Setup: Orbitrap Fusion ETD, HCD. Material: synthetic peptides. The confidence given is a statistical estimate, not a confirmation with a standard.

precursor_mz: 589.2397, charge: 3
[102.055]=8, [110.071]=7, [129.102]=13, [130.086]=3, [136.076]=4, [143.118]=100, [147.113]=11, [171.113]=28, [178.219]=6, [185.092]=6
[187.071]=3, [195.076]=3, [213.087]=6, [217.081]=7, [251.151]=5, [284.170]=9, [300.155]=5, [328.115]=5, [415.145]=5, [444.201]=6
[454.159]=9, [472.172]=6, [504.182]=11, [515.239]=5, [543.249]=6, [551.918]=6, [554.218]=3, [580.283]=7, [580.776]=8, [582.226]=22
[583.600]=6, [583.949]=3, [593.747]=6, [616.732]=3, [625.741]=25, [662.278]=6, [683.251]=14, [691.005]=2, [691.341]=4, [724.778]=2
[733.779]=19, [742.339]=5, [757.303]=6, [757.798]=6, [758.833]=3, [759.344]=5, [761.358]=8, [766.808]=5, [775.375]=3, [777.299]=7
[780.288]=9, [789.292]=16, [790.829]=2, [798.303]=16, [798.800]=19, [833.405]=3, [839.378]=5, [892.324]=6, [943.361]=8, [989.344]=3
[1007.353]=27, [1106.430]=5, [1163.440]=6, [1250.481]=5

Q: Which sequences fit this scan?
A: GIETDSGVDDDM[Oxidation]AC[Carbamidomethyl]HK
Confidence: secure, 99%

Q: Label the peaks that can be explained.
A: 143.118: a2; 171.113: b2; 1007.353: y8; 625.741: y11 2+; 582.226: y10 2+; 733.779: y13 2+; 798.800: y14 2+ isotope; 789.292: y14-H2O 2+; 798.303: y14 2+; 683.251: y12 2+; 129.102: y1-H2O; 147.113: y1; 504.182: y8 2+; 284.170: y2; 102.055: imm E; 943.361: y8-CH4SO; 110.071: imm H; 777.299: y6; 217.081: internal TD; 892.324: y7; 593.747: y11-CH4SO 2+; 662.278: y5; 444.201: y3; 1163.440: y10; 1106.430: y9; 515.239: y4; 759.344: b8; 300.155: b3; 1250.481: y11; 130.086: y1-NH3; 616.732: y11-H2O 2+; 989.344: y8-H2O; 724.778: y13-H2O 2+